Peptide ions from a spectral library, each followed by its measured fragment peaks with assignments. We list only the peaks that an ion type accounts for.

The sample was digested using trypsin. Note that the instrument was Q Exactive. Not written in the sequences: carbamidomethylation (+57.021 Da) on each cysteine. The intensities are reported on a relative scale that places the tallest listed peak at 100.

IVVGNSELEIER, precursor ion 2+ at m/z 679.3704
175.1179 27 y(1)
185.1635 98 a(2)
213.1584 80 b(2)
271.1378 4 int VGN
304.1601 4 y(2)
417.2426 15 y(3)
546.2810 14 y(4)
659.3702 22 y(5)
788.4100 17 y(6)
875.4405 30 y(7)
972.4587 5 y(8)-NH3
989.4842 18 y(8)
1029.4789 11 y(9)-NH3
1046.5037 86 y(9)
1128.5540 12 y(10)-NH3
1145.5715 100 y(10)
ID confidence: 0.99